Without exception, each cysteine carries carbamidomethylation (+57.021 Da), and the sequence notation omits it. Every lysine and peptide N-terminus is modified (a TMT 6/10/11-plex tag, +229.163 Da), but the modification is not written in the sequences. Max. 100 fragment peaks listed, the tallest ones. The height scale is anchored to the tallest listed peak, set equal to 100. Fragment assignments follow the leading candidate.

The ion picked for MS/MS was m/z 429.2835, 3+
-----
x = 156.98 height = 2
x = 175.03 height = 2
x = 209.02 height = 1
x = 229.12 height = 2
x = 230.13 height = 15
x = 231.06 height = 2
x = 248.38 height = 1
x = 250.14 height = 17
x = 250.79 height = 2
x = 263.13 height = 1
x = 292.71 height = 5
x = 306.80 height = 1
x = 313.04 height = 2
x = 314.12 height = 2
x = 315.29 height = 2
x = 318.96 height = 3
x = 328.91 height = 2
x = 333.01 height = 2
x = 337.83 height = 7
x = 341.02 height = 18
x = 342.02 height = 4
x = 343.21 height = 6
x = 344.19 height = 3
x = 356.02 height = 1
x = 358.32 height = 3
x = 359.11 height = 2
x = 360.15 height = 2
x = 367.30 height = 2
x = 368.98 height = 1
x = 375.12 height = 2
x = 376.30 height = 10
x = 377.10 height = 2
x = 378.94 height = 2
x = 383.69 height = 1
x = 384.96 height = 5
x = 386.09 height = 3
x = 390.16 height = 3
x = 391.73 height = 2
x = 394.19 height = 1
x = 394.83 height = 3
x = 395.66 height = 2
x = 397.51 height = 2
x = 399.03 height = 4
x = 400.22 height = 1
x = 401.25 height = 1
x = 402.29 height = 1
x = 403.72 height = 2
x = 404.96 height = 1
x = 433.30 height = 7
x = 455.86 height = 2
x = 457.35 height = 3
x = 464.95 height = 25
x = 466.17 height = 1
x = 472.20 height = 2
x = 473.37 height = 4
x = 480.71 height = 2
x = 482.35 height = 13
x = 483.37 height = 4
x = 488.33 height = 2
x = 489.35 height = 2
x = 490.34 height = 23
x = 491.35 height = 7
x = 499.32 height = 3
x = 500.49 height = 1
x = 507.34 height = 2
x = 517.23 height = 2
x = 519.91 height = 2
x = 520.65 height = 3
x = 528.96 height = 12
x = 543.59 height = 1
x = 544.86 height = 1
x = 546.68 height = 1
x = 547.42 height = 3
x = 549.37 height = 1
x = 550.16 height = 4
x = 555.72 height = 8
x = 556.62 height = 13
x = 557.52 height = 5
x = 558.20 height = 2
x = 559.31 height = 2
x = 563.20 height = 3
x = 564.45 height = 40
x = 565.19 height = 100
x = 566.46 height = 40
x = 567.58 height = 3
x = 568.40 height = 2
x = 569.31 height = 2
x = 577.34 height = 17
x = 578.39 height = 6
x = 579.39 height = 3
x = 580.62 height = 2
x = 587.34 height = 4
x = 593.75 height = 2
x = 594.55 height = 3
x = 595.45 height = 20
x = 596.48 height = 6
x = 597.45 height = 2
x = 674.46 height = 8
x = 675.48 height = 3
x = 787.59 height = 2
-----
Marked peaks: 250.14 b2^2+, 337.83 y5^2+, 343.21 b1, 358.32 y1-18, 376.30 y1, 433.30 y2, 455.86 b7^2+, 482.35 b2-17, 483.37 b2-17 13C, 490.34 y3, 491.35 y3 13C, 499.32 b2, 577.34 y4, 578.39 y4 13C, 595.45 b3-17, 596.48 b3-17 13C, 674.46 y5, 675.48 y5 13C
First choice: LRLPSGGK
Confidence in the match: almost certain
Formula: C52[13C]8H106N14[15N]2O14
Calculated mass: 1284.8284 Da
Precursor mass error: +0.2 ppm
Bond coverage: 7 of 7
Protein match: Ribosomal protein L2 C-terminal domain-containing protein (PECAL_5P27600, A0A8J2T131)
Location: 204-211
Species: Pelagomonas calceolata
Residues whose order the peaks leave open: none

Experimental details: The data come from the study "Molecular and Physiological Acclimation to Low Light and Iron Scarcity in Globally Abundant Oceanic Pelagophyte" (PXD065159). Sample organism: Pelagomonas calceolata. Sample conditions: strain: CCMP1756; material: cells; medium: Aquil synthetic seawater; mixed conditions: iron replete, deplete and resupply at high and low light, day and night, plus pooled reference; fraction: 3. The protein sample was treated with trypsin for digestion. Mass spectrometer: LTQ Orbitrap Velos. Fragmentation method: CID. The fragment scans are low resolution (about ±0.5 m/z).